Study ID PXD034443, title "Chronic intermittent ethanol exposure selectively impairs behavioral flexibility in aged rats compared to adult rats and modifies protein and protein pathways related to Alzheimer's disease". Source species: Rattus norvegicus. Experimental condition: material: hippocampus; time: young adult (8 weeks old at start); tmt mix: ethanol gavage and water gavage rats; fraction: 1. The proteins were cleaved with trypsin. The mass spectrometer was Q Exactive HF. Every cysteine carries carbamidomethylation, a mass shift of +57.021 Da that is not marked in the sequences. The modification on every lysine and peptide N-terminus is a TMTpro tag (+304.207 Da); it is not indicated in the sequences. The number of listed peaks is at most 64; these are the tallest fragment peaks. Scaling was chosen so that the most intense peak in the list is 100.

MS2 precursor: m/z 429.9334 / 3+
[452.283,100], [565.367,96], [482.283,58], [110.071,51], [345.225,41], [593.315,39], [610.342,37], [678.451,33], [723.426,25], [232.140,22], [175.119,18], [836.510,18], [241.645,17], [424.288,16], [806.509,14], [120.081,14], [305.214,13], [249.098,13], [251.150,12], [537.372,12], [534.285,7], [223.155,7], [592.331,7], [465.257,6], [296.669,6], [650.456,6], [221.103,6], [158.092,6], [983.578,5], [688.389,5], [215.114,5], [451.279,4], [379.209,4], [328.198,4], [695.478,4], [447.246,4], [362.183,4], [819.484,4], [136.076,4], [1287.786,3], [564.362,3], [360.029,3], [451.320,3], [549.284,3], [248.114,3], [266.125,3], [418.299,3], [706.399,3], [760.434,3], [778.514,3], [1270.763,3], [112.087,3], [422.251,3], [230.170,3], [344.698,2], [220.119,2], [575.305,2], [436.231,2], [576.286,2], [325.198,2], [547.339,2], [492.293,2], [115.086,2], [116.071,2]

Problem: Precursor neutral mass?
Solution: Applying (m/z − 1.00728) × 3 yields 1286.778 Da.

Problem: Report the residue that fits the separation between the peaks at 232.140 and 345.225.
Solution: Delta = 113.085; match: leucine or isoleucine (L/I) (residue mass 113.084).

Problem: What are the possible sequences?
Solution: {"FLLQHLGR": "99%"}

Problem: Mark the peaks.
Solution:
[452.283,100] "b(1)", [565.367,96] "b(2)", [482.283,58] "y(4)", [110.071,51] "immonium H", [345.225,41] "y(3)", [593.315,39] "y(5)-NH3", [610.342,37] "y(5)", [678.451,33] "b(3)", [723.426,25] "y(6)", [232.140,22] "y(2)", [175.119,18] "y(1)", [836.510,18] "y(7)", [241.645,17] "y(4)^2", [424.288,16] "a(1)", [806.509,14] "b(4)", [120.081,14] "immonium F", [305.214,13] "intact tag", [249.098,13] "n/a", [251.150,12] "internal HL", [537.372,12] "a(2)", [534.285,7] "n/a", [223.155,7] "internal HL-CO", [592.331,7] "n/a", [465.257,6] "y(4)-NH3", [296.669,6] "n/a", [650.456,6] "a(3)", [221.103,6] "n/a", [158.092,6] "y(1)-NH3", [983.578,5] "n/a", [688.389,5] "n/a", [215.114,5] "y(2)-NH3", [451.279,4] "n/a", [379.209,4] "internal LQH", [328.198,4] "y(3)-NH3", [695.478,4] "n/a", [447.246,4] "n/a", [362.183,4] "n/a", [819.484,4] "y(7)-NH3", [136.076,4] "n/a", [1287.786,3] "precursor", [564.362,3] "n/a", [360.029,3] "n/a", [451.320,3] "n/a", [549.284,3] "n/a", [248.114,3] "n/a", [266.125,3] "internal QH", [418.299,3] "n/a", [706.399,3] "y(6)-NH3", [760.434,3] "n/a", [778.514,3] "a(4)", [1270.763,3] "n/a", [112.087,3] "immonium R-NH3", [422.251,3] "n/a", [230.170,3] "n/a", [344.698,2] "n/a", [220.119,2] "n/a", [575.305,2] "n/a", [436.231,2] "internal QHLG", [576.286,2] "n/a", [325.198,2] "n/a", [547.339,2] "n/a", [492.293,2] "internal LLQH", [115.086,2] "n/a", [116.071,2] "n/a"

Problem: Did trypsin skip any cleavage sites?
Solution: Zero missed sites.

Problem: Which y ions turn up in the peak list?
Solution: y1, y2, y3, y4, y5, y6 and y7.

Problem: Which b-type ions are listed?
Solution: b1, b2, b3 and b4.

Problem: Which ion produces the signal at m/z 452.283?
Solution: m/z 452.283 is due to b(1), that is, the first residue (F), charge 1+.